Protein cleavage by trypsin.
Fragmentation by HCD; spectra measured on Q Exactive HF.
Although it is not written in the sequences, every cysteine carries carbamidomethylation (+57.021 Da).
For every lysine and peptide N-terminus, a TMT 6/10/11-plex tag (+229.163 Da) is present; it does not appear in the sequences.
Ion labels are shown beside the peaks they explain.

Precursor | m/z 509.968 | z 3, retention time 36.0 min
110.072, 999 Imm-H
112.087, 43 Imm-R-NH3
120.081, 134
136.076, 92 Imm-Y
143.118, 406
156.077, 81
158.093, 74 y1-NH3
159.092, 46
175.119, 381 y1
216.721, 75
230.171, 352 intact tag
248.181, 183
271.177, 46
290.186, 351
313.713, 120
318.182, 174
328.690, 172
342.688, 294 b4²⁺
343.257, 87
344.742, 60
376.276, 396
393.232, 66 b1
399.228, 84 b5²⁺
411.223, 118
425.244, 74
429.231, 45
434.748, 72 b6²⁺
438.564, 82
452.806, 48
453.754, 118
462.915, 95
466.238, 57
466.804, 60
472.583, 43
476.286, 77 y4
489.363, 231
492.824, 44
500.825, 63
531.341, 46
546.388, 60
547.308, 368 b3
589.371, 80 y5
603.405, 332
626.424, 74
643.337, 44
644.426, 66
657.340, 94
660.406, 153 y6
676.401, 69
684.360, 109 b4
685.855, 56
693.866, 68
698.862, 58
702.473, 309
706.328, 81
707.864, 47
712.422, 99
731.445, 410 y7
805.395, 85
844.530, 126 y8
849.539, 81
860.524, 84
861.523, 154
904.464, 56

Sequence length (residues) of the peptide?
The peptide has 12 residues.

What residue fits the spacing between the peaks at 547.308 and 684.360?
The interval measures 137.052 and matches histidine (H), residue mass 137.059.

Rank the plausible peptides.
YPGHLAAITLSR (99%)

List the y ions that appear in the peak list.
y1, y4, y5, y6, y7 and y8.

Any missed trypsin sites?
There are none.

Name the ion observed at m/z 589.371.
Assignment for m/z 589.371: y5, i.e. the last 5 residues (ITLSR), charge 1+.